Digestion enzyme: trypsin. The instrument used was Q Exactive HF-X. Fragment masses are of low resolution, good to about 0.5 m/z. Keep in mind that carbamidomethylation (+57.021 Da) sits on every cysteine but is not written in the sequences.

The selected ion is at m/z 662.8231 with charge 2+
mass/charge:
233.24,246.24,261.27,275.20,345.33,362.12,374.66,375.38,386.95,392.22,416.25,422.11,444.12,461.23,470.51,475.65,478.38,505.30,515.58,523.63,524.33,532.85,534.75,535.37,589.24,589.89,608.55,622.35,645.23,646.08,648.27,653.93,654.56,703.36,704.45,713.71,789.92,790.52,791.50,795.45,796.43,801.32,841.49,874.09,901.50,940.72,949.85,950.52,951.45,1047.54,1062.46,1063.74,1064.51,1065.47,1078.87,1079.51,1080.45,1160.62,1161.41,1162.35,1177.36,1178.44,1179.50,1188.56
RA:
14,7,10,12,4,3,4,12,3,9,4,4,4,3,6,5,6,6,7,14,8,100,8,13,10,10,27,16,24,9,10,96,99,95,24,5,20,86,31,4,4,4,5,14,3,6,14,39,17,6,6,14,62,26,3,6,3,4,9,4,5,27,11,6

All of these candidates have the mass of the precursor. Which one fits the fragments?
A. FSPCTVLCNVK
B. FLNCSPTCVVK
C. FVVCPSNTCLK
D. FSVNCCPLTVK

Answer: B
Totals of matched b and y ions: 5 for A, 17 for B, 6 for C and 6 for D.

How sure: confident, 99%
Matched peaks:
- a2, 233.24
- y2, 246.24
- b2, 261.27
- y3, 345.33
- b3, 375.38
- y4, 505.30
- y9++, 532.85
- b4, 535.37
- y10++ or y5-NH3, 589.24
- b5, 622.35
- prec-H2O++, 653.93
- y6, 703.36
- y6 isotope, 704.45
- y7, 790.52
- y7 isotope, 791.50
- y8, 950.52
- y8 isotope, 951.45
- y9-NH3, 1047.54
- b9-NH3, 1062.46
- y9, 1064.51
- y9 isotope, 1065.47
- b9, 1079.51
- b9 isotope, 1080.45
- b10, 1178.44
- b10 isotope, 1179.50